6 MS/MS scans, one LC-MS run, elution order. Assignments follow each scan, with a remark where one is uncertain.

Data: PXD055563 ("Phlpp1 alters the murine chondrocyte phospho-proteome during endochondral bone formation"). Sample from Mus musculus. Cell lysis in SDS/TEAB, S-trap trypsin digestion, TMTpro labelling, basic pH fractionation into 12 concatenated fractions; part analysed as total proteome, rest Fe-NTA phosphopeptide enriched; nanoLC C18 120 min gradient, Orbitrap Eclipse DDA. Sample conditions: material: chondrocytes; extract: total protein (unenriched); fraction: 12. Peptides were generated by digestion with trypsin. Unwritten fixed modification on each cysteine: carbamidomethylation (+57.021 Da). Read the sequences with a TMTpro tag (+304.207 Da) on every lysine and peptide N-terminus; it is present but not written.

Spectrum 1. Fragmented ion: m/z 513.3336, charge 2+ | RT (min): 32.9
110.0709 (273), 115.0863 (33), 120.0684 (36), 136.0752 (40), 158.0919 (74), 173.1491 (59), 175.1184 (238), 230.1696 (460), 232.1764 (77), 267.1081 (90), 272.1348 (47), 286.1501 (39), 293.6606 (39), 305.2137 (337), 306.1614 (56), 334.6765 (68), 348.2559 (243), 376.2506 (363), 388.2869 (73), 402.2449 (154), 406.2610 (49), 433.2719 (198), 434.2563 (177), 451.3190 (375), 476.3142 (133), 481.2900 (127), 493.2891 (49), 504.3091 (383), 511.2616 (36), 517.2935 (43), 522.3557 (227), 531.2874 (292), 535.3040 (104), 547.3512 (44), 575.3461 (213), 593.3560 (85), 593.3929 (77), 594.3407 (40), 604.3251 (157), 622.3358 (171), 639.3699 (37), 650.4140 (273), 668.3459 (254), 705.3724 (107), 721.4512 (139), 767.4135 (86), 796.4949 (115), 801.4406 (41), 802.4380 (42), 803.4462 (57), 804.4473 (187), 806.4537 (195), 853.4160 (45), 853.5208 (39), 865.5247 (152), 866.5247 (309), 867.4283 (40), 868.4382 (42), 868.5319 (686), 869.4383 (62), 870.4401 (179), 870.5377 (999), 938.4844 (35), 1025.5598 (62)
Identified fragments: nothing assigned
Proposed sequence: unidentified
Seems to contain ions of: ETSM[Oxidation]VHELNR/3 at m/z 512.60, with y1 175.1184, y3 402.2449, y4 531.2874, b2 535.3040, b3 622.3358, y5 668.3459, y6 767.4135, b5 868.4382

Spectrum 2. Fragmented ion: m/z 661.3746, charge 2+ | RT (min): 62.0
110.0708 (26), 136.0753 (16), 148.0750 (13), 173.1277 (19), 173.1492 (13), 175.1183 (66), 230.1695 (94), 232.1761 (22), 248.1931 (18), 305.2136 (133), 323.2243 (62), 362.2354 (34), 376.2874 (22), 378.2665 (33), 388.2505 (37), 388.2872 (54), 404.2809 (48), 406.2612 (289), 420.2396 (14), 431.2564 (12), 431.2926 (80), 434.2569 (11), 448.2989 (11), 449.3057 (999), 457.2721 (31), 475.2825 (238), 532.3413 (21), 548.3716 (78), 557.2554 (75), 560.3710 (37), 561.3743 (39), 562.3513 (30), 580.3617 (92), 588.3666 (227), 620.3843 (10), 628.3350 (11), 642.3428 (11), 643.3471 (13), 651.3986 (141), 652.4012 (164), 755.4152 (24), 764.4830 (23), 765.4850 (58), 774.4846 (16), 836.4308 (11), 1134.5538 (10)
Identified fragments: nothing assigned
Proposed sequence: unidentified

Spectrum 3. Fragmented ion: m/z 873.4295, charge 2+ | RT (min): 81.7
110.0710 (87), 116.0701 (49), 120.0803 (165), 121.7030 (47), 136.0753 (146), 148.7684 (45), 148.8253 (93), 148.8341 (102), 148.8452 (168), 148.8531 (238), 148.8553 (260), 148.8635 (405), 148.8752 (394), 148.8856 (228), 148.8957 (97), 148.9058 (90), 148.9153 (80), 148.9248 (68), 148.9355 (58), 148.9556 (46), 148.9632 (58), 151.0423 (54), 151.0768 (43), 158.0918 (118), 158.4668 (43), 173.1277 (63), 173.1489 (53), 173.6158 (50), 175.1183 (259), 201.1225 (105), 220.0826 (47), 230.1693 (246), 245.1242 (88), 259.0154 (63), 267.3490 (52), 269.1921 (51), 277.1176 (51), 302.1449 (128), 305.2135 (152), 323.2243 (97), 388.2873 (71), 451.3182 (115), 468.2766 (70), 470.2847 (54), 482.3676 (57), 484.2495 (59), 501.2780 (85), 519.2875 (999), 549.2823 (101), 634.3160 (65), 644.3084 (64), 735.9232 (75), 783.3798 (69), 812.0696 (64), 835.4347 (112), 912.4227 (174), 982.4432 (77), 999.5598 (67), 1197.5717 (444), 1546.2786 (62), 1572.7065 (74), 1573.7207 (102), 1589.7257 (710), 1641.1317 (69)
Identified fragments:
120.0803,imm F
158.0918,y1-NH3
175.1183,y1
245.1242,y2-NH3
302.1449,y3-NH3
305.2135,whole tag
501.2780,y5-H2O
519.2875,y5
549.2823,b2
634.3160,y6
783.3798,b4
912.4227,b5
1197.5717,y11
Proposed sequence: EDSFESLDSLGSR
Chance of being right: 90%

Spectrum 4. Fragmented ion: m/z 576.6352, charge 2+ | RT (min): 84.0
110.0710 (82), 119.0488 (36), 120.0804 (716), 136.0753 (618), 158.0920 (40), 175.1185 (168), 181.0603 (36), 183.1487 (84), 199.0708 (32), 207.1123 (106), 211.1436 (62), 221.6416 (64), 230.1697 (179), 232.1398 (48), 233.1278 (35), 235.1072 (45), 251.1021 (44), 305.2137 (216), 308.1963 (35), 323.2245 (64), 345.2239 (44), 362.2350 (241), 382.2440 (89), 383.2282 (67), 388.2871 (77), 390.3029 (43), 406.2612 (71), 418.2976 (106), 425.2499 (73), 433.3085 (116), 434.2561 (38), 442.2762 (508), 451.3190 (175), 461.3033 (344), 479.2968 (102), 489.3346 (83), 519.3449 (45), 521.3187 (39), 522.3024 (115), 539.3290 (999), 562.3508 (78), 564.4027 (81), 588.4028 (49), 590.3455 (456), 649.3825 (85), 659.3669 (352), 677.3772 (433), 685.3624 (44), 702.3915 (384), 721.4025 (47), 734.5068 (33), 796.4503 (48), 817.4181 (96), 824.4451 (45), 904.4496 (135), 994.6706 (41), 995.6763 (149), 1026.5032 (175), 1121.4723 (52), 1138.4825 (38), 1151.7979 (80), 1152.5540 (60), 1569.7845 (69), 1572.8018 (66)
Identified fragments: nothing assigned
Proposed sequence: not identified

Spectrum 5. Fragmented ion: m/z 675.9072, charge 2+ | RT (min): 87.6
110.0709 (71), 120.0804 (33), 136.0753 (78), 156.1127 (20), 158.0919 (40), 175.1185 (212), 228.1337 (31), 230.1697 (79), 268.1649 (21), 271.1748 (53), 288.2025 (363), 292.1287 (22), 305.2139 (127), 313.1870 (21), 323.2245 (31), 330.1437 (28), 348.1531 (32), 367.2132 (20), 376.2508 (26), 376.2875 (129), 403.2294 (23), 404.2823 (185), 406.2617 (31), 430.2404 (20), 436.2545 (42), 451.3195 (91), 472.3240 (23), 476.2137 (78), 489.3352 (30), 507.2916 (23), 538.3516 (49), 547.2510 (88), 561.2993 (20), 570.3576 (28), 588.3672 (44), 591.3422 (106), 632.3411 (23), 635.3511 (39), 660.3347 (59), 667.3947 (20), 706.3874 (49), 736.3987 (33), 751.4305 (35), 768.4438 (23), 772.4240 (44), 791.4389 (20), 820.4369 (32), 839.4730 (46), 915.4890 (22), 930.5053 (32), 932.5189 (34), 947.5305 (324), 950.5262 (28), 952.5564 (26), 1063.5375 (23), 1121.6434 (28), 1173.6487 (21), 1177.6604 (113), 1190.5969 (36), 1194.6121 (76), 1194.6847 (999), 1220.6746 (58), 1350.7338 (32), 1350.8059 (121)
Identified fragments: nothing assigned
Proposed sequence: unknown
Seems to contain ions of: MAQALEDLR/2 at m/z 675.87, with y1 175.1185, y2 288.2025, y3 403.2294, b2 507.2916, b3 635.3511, b4 706.3874, y8 915.4890, b7 1063.5375

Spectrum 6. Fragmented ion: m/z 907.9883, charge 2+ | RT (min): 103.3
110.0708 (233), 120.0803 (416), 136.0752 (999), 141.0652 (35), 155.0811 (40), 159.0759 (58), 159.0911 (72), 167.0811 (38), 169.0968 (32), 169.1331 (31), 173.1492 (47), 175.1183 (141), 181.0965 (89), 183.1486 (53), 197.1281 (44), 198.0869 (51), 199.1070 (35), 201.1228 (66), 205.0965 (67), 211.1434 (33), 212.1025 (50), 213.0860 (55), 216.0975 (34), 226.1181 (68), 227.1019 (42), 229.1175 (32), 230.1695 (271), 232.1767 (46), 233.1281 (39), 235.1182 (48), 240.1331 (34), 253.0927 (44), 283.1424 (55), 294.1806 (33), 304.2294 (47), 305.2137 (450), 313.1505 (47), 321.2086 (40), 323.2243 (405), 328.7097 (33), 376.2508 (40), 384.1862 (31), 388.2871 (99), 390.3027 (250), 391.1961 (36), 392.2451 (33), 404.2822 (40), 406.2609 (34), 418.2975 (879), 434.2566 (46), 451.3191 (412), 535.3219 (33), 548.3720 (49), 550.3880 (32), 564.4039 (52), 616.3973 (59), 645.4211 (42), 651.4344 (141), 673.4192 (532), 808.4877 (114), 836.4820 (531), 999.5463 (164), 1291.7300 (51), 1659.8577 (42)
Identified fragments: nothing assigned
Proposed sequence: no peptide assigned